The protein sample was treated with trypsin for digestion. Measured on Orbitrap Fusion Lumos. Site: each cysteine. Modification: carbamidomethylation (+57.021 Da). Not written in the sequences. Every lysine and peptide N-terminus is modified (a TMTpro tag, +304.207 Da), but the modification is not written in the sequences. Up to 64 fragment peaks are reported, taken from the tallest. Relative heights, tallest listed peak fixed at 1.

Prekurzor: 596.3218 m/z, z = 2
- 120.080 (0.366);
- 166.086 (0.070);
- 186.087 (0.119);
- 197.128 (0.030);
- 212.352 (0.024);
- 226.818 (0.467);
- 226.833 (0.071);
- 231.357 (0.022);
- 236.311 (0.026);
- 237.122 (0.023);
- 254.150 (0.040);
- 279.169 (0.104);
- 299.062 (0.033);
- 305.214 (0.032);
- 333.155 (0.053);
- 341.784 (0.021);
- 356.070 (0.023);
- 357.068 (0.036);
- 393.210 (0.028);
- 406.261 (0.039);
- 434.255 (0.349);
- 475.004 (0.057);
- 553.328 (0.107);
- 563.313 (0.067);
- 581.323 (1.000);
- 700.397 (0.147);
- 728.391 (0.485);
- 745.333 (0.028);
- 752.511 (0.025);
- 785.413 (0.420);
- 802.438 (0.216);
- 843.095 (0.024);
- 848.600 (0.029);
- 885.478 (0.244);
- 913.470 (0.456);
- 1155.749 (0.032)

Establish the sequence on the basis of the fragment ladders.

Precursor record: m/z 596.3218 | charge 2+ | neutral mass 1190.629 Da.

With a proton (1.007) as the starting point, the b ladder from the N-terminus reads:
b1 434.255: +433.248 = E with the terminal +304.21
b2 581.323: +147.068 = F
b3 728.391: +147.068 = F
b4 785.413: +57.022 = G
b5 913.470: +128.057 = Q
(MH+ - H2O) less the final b ion: 260.16 = a gap that may be F + L/I (this step gives no order)

Reading, N- to C-terminus: EFFGQ(260.16 Da) (unresolved stretches are given as masses).

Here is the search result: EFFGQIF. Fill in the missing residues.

The gap of 260.16 is IF, calculated 260.152.
Calculated mass 1190.630 Da; observed 1190.629 Da.

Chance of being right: 0.99
Peak annotations: 166.09 = y1 +F, 279.17 = y2 +I, 434.26 = b1 +E, 581.32 = b2 +F, 728.39 = b3 +F, 785.41 = b4 +G, 913.47 = b5 +Q, 563.31 = b2-18, 406.26 = a1, 553.33 = a2, 700.40 = a3, 885.48 = a5, 186.09 = GQ internal, 333.16 = FGQ internal, 120.08 = F immonium, 305.21 = whole tag